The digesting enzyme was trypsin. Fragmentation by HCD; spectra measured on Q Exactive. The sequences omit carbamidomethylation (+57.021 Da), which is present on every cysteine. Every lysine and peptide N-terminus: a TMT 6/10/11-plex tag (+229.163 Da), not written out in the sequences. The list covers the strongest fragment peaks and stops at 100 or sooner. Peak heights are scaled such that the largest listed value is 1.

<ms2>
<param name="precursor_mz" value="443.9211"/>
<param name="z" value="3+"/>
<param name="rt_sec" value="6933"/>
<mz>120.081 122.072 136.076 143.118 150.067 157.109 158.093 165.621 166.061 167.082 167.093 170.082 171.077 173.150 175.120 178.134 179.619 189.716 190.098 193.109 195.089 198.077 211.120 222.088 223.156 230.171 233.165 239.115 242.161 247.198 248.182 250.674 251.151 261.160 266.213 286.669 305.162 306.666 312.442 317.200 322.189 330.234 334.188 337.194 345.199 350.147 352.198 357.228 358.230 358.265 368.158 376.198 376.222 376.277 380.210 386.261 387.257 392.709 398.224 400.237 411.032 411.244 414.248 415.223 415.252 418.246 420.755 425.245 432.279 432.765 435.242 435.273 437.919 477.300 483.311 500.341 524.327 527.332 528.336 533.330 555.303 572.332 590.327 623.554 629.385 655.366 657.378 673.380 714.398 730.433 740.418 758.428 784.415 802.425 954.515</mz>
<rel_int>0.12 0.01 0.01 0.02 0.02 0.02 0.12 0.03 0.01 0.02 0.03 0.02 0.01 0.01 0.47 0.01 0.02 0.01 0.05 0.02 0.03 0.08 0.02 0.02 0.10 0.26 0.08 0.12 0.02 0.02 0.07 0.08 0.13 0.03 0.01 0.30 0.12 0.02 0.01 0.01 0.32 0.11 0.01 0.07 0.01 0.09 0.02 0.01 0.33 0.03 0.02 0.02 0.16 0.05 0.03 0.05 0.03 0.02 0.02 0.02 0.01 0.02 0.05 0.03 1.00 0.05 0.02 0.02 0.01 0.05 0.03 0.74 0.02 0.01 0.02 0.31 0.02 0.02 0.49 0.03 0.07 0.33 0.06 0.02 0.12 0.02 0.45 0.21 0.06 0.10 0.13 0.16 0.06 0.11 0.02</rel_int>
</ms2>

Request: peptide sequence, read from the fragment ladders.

From precursor m/z 443.9211 and charge 3+, the neutral mass comes to 1328.741 Da.

y ions, from the C-terminus, starting at water plus a proton (19.018):
y1 175.120: +156.102 = R
y2 322.189: +147.069 = F
y3 435.273: +113.084 = L/I
y4 572.332: +137.059 = H
y5 673.380: +101.048 = T
y6 802.425: +129.045 = E
Taking the last y ion from MH+ leaves 527.32 = residues left unassigned

Reading the b ions from the N-terminus, with a proton (1.007) as the start:
b1 358.230: +357.223 = Q with the terminal +229.16
b2 415.252: +57.022 = G
b3 528.336: +113.084 = L/I
b4 657.378: +129.042 = E
b5 758.428: +101.050 = T

Matched peptide: QGIETHLFR. Calculated mass: 1328.740 Da. Note that the steps do not separate L from I.

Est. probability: 99%
Fragment ions: 120.08 [imm F]; 157.11 [y1-18]; 158.09 [y1-17]; 175.12 [y1]; 211.12 [int. TH-28]; 223.16 [int. HL-28]; 230.17 [whole tag]; 233.17 [int. LF-28]; 239.12 [int. TH]; 251.15 [int. HL]; 261.16 [int. LF]; 286.67 [y4^2]; 305.16 [y2-17]; 322.19 [y2]; 330.23 [a1]; 334.19 [int. THL-18]; 337.19 [y5^2]; 350.15 [int. ETH-18]; 352.20 [int. THL]; 358.23 [b1]; 368.16 [int. ETH]; 387.26 [a2]; 392.71 [y6-18^2]; 398.22 [b2-17]; 415.25 [b2]; 418.25 [y3-17]; 435.27 [y3]; 437.92 [p-18^3]; 500.34 [a3]; 528.34 [b3]; 555.30 [y4-17]; 572.33 [y4]; 629.39 [a4]; 655.37 [y5-18]; 657.38 [b4]; 673.38 [y5]; 730.43 [a5]; 740.42 [b5-18]; 758.43 [b5]; 784.42 [y6-18]; 802.43 [y6]; 954.52 [y8-18]